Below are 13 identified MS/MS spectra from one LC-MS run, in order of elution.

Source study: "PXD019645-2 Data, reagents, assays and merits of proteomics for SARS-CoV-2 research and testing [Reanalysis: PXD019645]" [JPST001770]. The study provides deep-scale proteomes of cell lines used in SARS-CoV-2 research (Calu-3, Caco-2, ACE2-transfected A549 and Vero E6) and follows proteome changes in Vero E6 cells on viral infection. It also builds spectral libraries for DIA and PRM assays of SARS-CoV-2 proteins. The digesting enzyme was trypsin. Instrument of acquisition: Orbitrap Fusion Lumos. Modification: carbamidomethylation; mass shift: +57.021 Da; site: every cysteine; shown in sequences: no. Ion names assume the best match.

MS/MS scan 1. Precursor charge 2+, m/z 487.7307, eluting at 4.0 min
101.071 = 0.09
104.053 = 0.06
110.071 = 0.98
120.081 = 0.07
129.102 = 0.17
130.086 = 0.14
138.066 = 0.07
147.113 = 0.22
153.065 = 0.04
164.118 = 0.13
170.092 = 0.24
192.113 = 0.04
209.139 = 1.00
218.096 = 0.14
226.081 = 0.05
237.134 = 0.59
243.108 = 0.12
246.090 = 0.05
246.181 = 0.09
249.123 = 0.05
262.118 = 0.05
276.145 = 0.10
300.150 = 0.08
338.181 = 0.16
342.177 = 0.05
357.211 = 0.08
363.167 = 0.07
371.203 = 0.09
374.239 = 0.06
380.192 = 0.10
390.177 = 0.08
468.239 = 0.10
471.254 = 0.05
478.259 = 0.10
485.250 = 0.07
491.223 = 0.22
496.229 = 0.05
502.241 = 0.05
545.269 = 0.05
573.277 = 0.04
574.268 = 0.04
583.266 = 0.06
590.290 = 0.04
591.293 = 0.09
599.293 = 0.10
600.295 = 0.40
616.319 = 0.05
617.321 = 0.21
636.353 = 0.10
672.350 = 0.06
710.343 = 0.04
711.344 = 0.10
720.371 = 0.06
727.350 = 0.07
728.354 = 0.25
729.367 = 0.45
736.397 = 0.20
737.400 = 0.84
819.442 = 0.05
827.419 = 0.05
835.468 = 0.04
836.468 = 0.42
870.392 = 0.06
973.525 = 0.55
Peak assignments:
Imm-H 110.071
y7 729.367
y1 147.113
y1-H2O 129.102
y1-NH3 130.086
a2 218.096
y4-NH3++ 243.108
y3 371.203
y6 672.350
Imm-M 104.053
b2 246.090
y4 502.241
Rank 1: NMGGLMHSK [near certain]

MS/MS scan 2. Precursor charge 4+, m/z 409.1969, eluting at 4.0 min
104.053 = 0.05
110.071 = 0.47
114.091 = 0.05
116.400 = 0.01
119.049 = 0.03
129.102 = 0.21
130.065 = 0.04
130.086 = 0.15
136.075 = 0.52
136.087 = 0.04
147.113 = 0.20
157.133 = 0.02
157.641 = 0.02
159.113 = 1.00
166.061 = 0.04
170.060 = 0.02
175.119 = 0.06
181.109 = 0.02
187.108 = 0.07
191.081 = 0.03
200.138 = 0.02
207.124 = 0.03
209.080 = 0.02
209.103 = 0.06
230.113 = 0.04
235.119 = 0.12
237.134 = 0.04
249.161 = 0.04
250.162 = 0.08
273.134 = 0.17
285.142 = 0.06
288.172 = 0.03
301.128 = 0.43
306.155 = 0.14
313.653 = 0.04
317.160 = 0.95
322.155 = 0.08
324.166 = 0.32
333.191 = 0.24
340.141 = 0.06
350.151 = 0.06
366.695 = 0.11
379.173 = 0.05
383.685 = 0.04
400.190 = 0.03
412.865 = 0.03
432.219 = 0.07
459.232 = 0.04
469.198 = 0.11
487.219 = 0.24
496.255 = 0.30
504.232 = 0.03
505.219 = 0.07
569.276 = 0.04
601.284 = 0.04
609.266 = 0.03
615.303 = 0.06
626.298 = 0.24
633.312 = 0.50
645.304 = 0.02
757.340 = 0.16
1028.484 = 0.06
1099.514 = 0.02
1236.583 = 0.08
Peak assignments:
Imm-Y 136.075
Imm-H 110.071
b13+++ 487.219
y5 626.298
y6 757.340
y11 1236.583
y3 432.219
y9 1028.484
y4++ 285.142
y1 175.119
y6++ 379.173
Imm-M 104.053
y4 569.276
y5++ 313.653
int ASA 230.113
int PHHASA 601.284
y11+++ 412.865
y5-NH3 609.266
y10 1099.514
Rank 1: YPHHASAIMGHQER [near certain]

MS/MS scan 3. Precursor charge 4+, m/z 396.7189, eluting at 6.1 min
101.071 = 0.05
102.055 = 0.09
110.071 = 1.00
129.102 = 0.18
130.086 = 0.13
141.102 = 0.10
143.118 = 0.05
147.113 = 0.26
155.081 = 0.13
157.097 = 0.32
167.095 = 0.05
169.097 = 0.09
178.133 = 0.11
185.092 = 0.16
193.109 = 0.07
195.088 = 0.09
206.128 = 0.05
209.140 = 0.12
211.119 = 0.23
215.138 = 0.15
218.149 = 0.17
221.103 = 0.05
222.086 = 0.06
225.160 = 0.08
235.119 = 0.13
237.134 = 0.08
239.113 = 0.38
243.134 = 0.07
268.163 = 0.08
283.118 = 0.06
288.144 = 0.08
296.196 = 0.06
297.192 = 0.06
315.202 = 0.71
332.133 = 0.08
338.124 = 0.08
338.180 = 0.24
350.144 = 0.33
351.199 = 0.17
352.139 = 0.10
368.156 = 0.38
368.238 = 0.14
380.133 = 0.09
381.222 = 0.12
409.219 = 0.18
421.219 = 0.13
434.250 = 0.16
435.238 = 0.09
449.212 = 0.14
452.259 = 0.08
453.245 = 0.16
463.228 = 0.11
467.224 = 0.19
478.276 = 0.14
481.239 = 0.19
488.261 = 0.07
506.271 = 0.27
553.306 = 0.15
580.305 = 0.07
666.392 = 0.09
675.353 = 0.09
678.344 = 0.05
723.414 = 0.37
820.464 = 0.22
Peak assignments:
Imm-H 110.071
y3 315.202
int ETH 368.156
y7 723.414
int ETH-H2O 350.144
int PGLTH 506.271
y1 147.113
int THV 338.180
y8 820.464
b4 481.239
int ETHV 467.224
int GLTH 409.219
y1-H2O 129.102
y2 218.149
y4-H2O 434.250
a4 453.245
y5 553.306
a2 215.138
int HVPS 421.219
y1-NH3 130.086
b4-H2O 463.228
y4-NH3 435.238
Imm-E 102.055
y6 666.392
int PGL 268.163
y4 452.259
b5 580.305
b2 243.134
y3-H2O 297.192
Rank 1: LETHVPSPGLTHPAK [near certain]

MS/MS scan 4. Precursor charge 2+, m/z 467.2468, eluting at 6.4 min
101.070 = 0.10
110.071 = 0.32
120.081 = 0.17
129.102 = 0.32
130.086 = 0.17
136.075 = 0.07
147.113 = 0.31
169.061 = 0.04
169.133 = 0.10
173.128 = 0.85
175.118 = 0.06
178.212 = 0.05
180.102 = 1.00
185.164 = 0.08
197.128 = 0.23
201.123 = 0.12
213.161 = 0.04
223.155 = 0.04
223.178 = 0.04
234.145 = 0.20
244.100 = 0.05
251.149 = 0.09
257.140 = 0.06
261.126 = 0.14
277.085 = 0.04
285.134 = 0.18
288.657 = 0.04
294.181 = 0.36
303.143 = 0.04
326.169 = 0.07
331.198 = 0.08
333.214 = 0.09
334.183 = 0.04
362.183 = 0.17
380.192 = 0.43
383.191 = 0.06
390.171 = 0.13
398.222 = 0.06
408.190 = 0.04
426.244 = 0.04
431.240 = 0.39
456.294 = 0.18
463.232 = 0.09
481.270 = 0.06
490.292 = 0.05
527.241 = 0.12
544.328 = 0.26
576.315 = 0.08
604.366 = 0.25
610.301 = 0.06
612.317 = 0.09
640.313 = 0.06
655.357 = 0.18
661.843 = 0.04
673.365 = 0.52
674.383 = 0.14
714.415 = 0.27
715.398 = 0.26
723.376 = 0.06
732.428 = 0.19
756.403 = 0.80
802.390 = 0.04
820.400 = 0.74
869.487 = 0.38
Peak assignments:
y6-CH4SO 756.403
y6 820.400
y5 673.365
int ELH 380.192
y3 431.240
y2 294.181
y1-H2O 129.102
Imm-H 110.071
y1 147.113
y4 544.328
b2-CH4SO 197.128
y5-H2O 655.357
y1-NH3 130.086
int ELH-H2O 362.183
Imm-F 120.081
b2 261.126
b3 390.171
a5 612.317
b5-CH4SO 576.315
b3-CH4SO 326.169
b5 640.313
y6-H2O 802.390
Rank 1: LM[+15.9949]ELHFK [near certain]

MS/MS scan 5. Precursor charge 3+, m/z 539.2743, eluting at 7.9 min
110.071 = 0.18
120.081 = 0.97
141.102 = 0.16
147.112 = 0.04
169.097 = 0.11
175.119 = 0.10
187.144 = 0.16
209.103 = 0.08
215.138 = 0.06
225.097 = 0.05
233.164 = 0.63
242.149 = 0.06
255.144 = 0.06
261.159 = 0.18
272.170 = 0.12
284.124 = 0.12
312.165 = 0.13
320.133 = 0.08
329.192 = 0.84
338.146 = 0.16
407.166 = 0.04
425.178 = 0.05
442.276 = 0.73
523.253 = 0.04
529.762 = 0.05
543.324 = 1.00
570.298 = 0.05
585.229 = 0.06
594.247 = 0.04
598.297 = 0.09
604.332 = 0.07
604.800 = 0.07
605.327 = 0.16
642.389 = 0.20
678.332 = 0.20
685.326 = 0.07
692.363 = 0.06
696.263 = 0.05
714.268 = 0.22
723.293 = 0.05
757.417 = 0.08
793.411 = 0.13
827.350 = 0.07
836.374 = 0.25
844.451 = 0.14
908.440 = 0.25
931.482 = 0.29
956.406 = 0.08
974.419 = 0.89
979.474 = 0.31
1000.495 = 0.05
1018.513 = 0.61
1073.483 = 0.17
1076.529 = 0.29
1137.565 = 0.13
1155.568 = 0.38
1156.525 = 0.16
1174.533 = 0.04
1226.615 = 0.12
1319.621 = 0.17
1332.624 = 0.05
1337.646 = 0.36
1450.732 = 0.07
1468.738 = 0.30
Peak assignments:
y5 543.324
Imm-F 120.081
b9 974.419
y3 329.192
y4 442.276
a2 233.164
y10 1018.513
y11 1155.568
y13-H2O 1337.646
y14 1468.738
y9 931.482
y6 642.389
y13++ 678.332
b2 261.159
Imm-H 110.071
b10 1073.483
b11-H2O 1156.525
int TI-CO 187.144
int EAH 338.146
y8 844.451
y11-H2O 1137.565
y3-NH3 312.165
y2 272.170
y12 1226.615
y1 175.119
b5 598.297
b9-H2O 956.406
int AH 209.103
y7 757.417
int EAH-H2O 320.133
y14-H2O 1450.732
b6 685.326
y12-H2O++ 604.800
int TI 215.138
y2-NH3 255.144
y10-H2O 1000.495
int EAHS 425.178
int HS 225.097
a5 570.298
b11 1174.533
Rank 1: FLEAHSSSDVTIGPR [near certain]

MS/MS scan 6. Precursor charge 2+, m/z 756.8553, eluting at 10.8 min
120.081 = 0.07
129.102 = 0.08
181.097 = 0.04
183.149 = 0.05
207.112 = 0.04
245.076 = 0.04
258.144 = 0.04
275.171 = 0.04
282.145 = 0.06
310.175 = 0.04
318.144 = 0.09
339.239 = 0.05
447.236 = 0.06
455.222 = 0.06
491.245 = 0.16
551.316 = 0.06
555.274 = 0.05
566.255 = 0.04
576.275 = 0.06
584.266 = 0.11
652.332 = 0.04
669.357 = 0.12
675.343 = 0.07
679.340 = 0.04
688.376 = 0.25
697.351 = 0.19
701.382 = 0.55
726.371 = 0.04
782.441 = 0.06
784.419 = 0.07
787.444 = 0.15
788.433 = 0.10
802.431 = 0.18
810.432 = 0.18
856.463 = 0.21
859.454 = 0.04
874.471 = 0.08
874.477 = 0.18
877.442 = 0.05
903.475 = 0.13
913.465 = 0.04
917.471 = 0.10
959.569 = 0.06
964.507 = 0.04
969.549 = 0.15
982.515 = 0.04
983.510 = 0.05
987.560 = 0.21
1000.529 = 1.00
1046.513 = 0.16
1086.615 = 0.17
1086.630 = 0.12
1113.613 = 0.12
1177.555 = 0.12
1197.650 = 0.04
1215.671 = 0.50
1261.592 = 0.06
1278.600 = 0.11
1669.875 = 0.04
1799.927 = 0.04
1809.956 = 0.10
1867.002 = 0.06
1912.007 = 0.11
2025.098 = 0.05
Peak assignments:
y8 1046.513
y9 1177.555
y10 1278.600
y7 917.471
y6 788.433
b3-H2O 318.144
y1-H2O 129.102
Imm-F 120.081
y5 675.343
y4 576.275
y3 447.236
a2 207.112
y2 310.175
Rank 1: FSTMEELVEHYK [very likely]

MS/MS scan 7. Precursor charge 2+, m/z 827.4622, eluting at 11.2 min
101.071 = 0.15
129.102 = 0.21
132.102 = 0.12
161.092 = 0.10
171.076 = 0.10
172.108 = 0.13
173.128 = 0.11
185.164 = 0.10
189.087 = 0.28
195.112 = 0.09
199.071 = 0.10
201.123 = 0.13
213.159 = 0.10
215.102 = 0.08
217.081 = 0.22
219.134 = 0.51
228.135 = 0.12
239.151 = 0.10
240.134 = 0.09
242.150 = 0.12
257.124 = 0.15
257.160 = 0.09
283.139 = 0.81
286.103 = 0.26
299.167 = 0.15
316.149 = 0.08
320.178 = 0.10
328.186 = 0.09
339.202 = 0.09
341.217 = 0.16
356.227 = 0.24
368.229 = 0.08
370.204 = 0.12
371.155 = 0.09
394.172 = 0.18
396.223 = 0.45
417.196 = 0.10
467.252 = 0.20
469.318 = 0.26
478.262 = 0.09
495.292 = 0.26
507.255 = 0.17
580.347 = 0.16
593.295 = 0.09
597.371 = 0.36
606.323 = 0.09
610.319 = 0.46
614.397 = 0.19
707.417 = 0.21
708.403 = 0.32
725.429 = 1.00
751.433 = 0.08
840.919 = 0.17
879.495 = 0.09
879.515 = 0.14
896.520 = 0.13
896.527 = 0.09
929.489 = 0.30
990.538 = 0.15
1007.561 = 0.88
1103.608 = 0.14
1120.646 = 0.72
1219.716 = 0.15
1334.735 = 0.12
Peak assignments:
b6 725.429
b9 1007.561
int QPG 283.139
b10 1120.646
y2 219.134
int PGQLVD 610.319
int PGQL 396.223
b5 597.371
b6-NH3 708.403
y9 929.489
int TS 189.087
b4 469.318
int PGQLV 495.292
b3 356.227
int DT 217.081
b6-H2O 707.417
b5-NH3 580.347
int QVL 341.217
Imm-Q 101.071
b9-NH3 990.538
int QQ 257.124
b11 1219.716
b10-NH3 1103.608
y2-H2O 201.123
b12 1334.735
y1 132.102
int LQ 242.150
int QV 228.135
b2-H2O 239.151
int DT-H2O 199.071
y4-H2O 417.196
int VL-CO 185.164
int VL 213.159
int TS-CO 161.092
y3 320.178
int TS-H2O 171.076
b2-NH3 240.134
b8 879.495
b2 257.160
b3-NH3 339.202
int LVD 328.186
int VDT 316.149
int VD 215.102
Rank 1: KQVLQQPGQLVDTSL [near certain]

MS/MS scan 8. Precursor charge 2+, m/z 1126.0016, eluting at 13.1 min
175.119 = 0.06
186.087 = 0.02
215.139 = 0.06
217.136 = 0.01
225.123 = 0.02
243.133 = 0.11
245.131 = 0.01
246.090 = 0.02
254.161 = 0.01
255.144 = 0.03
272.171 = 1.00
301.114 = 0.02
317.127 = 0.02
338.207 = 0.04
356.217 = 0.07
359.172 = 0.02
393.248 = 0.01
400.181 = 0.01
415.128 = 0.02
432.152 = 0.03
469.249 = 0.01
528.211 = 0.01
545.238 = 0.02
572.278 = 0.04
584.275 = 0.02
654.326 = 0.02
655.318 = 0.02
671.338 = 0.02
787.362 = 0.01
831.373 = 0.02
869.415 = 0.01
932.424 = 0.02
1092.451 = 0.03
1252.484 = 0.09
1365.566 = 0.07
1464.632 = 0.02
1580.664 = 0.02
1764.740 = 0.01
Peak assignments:
y2 272.171
b2 243.133
y11 1252.484
y12 1365.566
b3 356.217
a2 215.139
y1 175.119
b3-H2O 338.207
y6 572.278
int MNAD 432.152
y2-NH3 255.144
y10 1092.451
y13 1464.632
int MN 246.090
b5-NH3 584.275
int NAD 301.114
int NA 186.087
int LMN 359.172
y9 932.424
b13 1580.664
b6-H2O 654.326
int MNA 317.127
y8 831.373
b2-H2O 225.123
y2-H2O 254.161
int NADV 400.181
int LM-CO 217.136
y16 1764.740
b7 787.362
int LM 245.131
b4-H2O 469.249
Rank 1: ELLMNADVICCTCVGAGDPR [near certain]

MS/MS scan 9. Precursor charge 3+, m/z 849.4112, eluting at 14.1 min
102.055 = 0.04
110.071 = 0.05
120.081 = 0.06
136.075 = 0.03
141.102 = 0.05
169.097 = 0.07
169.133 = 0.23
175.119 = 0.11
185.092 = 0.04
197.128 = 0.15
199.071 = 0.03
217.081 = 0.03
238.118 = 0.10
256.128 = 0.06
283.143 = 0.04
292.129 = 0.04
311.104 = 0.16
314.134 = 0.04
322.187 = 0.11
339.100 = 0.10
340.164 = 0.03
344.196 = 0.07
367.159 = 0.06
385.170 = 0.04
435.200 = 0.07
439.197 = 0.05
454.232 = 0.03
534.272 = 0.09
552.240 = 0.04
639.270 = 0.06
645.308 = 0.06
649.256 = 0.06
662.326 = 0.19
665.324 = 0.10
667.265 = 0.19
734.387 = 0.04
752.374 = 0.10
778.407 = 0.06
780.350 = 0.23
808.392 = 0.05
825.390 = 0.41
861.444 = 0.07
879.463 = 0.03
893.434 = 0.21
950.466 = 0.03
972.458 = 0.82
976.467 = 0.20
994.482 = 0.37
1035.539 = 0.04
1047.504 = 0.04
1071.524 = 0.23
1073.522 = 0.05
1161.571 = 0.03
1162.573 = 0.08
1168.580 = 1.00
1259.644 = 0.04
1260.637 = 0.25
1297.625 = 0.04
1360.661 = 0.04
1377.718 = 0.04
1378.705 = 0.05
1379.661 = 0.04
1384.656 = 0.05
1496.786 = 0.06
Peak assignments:
y9 1168.580
y7 972.458
y6 825.390
b9 994.482
y8 1071.524
int PV-CO 169.133
b7 780.350
b8 893.434
b9-H2O 976.467
b6 667.265
y5 662.326
int PV 197.128
y1 175.119
int PSETHI 665.324
int PAS-H2O 238.118
y4 534.272
b11 1162.573
y3 435.200
int PA 169.097
int PVF 344.196
int PAS 256.128
a6 639.270
y5-NH3 645.308
b6-H2O 649.256
Imm-F 120.081
y11 1384.656
Imm-H 110.071
int PA-CO 141.102
int FYQ 439.197
b10-H2O 1073.522
int PASE 385.170
int PSETH 552.240
Imm-E 102.055
y10 1297.625
int PSE 314.134
b19-H2O++ 1047.504
a2 185.092
int YQ 292.129
int PVFYQV 734.387
Imm-Y 136.075
int SE-H2O 199.071
int SE 217.081
Rank 1: DPSETHILTPASEPVFYQVMER [near certain]

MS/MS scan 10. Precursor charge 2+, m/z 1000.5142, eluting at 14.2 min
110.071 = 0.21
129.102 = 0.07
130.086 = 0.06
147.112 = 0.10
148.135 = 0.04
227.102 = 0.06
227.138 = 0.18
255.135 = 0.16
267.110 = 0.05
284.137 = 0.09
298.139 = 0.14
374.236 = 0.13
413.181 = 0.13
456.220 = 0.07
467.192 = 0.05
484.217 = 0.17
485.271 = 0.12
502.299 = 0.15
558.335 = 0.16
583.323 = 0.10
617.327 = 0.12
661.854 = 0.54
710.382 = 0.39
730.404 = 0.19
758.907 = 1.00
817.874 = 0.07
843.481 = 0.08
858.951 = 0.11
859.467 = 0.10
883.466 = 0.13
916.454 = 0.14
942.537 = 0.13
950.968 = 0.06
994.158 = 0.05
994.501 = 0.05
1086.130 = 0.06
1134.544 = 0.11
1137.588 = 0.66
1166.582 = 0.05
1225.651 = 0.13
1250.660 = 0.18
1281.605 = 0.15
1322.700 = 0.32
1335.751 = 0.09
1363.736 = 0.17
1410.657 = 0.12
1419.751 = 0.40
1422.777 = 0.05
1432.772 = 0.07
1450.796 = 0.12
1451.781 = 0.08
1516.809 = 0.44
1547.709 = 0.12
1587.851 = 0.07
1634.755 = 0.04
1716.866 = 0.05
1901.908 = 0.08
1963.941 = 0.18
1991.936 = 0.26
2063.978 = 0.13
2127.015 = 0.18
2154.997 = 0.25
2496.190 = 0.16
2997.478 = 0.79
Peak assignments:
y15++ 758.907
y13++ 661.854
y15 1516.809
y14 1419.751
y14++ 710.382
y13 1322.700
b4 484.217
y5 558.335
int PEA 298.139
y9 942.537
y12 1225.651
b3 413.181
y17++ 858.951
b2 284.137
y16 1587.851
a4 456.220
y17 1716.866
Rank 1: WPEAPPPPADVLGDAALQR [near certain]

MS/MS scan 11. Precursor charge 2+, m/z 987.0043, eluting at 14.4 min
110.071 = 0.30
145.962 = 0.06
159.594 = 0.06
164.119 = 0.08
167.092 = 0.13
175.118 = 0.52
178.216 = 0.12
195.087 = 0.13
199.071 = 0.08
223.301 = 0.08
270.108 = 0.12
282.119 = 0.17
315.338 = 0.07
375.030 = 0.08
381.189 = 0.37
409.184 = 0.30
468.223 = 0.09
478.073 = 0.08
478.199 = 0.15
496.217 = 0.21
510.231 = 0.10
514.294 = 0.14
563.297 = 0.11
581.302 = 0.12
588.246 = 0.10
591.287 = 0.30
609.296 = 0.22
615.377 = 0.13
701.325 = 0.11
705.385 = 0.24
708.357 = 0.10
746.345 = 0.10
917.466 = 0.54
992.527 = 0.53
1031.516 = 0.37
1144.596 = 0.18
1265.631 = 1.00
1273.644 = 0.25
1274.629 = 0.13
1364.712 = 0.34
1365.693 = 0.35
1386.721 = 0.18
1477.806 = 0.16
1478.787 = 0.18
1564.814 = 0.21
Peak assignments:
y11 1265.631
y8 992.527
y1 175.118
a4 381.189
y12 1364.712
b4 409.184
Imm-H 110.071
b6-H2O 591.287
b6 609.296
y14 1564.814
b5 496.217
int GHS 282.119
y13 1477.806
b5-H2O 478.199
int GH 195.087
int GH-CO 167.092
y5 615.377
y10-NH3++ 581.302
b7 708.357
Rank 1: VDGHSLVSADTFELLVDR [very likely]

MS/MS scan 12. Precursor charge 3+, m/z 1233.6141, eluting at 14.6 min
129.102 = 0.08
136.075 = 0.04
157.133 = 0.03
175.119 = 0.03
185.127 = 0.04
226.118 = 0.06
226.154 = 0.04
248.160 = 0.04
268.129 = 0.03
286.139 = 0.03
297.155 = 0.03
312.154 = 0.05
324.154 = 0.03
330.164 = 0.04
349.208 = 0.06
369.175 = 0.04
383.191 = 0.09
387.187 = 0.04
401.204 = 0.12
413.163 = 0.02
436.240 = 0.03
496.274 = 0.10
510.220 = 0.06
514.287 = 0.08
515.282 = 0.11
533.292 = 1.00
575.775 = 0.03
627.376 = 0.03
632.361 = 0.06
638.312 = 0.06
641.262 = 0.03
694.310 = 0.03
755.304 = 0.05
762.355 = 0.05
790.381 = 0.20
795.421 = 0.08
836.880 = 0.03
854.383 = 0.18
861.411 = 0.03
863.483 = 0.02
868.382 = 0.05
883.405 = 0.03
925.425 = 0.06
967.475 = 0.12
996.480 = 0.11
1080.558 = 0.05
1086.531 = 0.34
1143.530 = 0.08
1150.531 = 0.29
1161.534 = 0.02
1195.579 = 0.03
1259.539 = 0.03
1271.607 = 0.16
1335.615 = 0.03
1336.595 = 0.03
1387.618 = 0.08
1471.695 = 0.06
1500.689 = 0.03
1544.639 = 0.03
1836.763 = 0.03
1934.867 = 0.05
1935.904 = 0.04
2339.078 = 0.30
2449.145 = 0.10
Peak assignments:
y10-CH4SO 1086.531
y10 1150.531
y7-CH4SO 790.381
y7 854.383
y12-CH4SO 1271.607
b4 401.204
b5-H2O 496.274
b4-H2O 383.191
b5 514.287
int GPA 226.118
y8 925.425
int LDT-H2O 312.154
b2 185.127
int LDT 330.164
Imm-Y 136.075
a2 157.133
y1 175.119
y10++ 575.775
y12 1335.615
int PQA 297.155
b6 627.376
Rank 1: ALDTLIQSGPALSHLVSQTTAQMGQPQAPM[+15.9949]GSYQR [very likely]

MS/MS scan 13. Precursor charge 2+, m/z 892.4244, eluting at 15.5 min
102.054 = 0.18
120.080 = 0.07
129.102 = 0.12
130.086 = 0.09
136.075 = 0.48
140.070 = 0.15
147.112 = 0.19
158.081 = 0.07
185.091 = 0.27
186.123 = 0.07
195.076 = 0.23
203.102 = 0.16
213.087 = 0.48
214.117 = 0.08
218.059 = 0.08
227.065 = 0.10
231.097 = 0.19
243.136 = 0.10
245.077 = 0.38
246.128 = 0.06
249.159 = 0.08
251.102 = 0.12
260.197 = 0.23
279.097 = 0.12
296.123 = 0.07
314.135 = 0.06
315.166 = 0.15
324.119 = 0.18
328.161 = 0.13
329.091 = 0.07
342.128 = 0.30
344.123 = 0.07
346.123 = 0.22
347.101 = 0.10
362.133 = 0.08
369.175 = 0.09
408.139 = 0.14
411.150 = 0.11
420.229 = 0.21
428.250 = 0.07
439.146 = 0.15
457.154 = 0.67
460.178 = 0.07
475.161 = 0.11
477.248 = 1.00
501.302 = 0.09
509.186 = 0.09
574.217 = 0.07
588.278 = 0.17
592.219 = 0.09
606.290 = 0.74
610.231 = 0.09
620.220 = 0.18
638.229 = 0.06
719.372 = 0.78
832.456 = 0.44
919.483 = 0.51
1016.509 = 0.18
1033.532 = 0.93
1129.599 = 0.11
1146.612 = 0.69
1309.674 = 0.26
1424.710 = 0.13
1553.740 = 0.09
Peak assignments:
y4 477.248
y9 1033.532
y6 719.372
y5 606.290
y10 1146.612
b4-H2O 457.154
y8 919.483
Imm-Y 136.075
b2-H2O 213.087
y7 832.456
int ED 245.077
b3-H2O 342.128
y11 1309.674
y2 260.197
int TED 346.123
y3 420.229
y1 147.112
b2 231.097
a1 102.054
y9-NH3 1016.509
b5-H2O 620.220
y5-H2O 588.278
a2 203.102
int LNS 315.166
int EDY 408.139
y12 1424.710
y1-H2O 129.102
int DY 279.097
int DY-CO 251.102
y10-NH3 1129.599
b4 475.161
int EGC 347.101
int ED-H2O 227.065
y1-NH3 130.086
a5 610.231
int TEDY 509.186
y13 1553.740
int GC 218.059
int EGC-H2O 329.091
int LNSL 428.250
b5 638.229
Rank 1: ETEDYLNSLLEGCLK [near certain]